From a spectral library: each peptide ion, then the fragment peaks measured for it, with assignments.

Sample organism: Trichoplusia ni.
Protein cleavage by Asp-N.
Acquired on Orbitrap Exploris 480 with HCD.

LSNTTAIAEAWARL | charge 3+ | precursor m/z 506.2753
[
1401.363 ... 75
1185.016 ... 81
1000.559 ... 127 = y9
929.525 ... 86 = y8
899.661 ... 77
816.437 ... 829 = y7
764.431 ... 195
745.400 ... 736 = y6
727.389 ... 177 = y6-H2O
703.352 ... 127
684.357 ... 85 = b7-NH3
683.380 ... 94 = b7-H2O
632.317 ... 77
629.680 ... 75
616.358 ... 999 = y5
614.312 ... 71
588.300 ... 291 = b6
571.278 ... 196 = b6-NH3
570.290 ... 290 = b6-H2O
552.280 ... 193
545.320 ... 843 = y4
503.273 ... 140
485.265 ... 110 = int AWAR
475.215 ... 102
474.760 ... 290
465.754 ... 157
457.206 ... 122
439.193 ... 83
432.235 ... 97
372.161 ... 67
359.240 ... 458 = y3
326.066 ... 75
303.131 ... 102 = int SNT
292.229 ... 75
288.204 ... 121 = y2
277.085 ... 73
274.141 ... 79 = int TTA
264.651 ... 93 = y4-NH3²⁺
258.125 ... 82 = int AW
249.095 ... 75
219.080 ... 156
216.099 ... 94 = int NT
201.124 ... 112 = b2
201.087 ... 304 = int AE
187.088 ... 125
185.354 ... 78
185.129 ... 80 = int AI
185.092 ... 70
173.129 ... 114 = a2
173.093 ... 217 = int TA
171.606 ... 64
171.077 ... 180
159.092 ... 436 = imm. W
148.061 ... 90
147.113 ... 91
144.925 ... 69
137.564 ... 61
130.086 ... 65
120.081 ... 87
]
Reliability: 0.99